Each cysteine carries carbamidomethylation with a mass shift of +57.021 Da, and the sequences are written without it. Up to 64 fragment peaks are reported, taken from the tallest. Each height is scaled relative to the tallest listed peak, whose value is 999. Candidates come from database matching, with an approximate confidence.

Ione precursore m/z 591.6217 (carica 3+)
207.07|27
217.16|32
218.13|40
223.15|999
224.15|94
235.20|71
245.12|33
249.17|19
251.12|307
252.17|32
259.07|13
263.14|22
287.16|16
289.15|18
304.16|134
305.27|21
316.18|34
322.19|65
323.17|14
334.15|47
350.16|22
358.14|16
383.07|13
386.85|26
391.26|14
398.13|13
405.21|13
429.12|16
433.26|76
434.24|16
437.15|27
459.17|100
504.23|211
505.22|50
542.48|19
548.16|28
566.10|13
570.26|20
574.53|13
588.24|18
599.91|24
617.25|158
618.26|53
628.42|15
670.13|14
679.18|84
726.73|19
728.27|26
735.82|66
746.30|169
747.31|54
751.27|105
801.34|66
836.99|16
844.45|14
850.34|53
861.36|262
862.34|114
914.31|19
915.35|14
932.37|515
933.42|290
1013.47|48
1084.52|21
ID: TAMLTGDHEDTAQAIAK (prob. 0.90)
Mods: none; Molecular formula: C73H121N21O28S; Calculated mass: 1771.8411 Da; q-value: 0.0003; Neutral mass: 1771.843 Da
Explained peaks:
| m/z | ion |
|---|---|
| 218.13 | y2 |
| 304.16 | b3 |
| 599.91 | y11++ |
| 679.18 | y13++ |

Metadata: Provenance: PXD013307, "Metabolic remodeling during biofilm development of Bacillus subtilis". The sample was obtained from Bacillus subtilis subsp. subtilis NCIB 3610 = ATCC 6051 = DSM 10. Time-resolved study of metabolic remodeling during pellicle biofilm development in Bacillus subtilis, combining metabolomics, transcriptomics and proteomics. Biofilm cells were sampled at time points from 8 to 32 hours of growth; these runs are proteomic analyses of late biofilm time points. Experimental condition: strain: NCIB 3610; material: pellicle biofilm cells; time: 32 h. Digestion protease: trypsin. Peptides were fragmented with HCD. The fragment scans are low resolution (about ±0.5 m/z).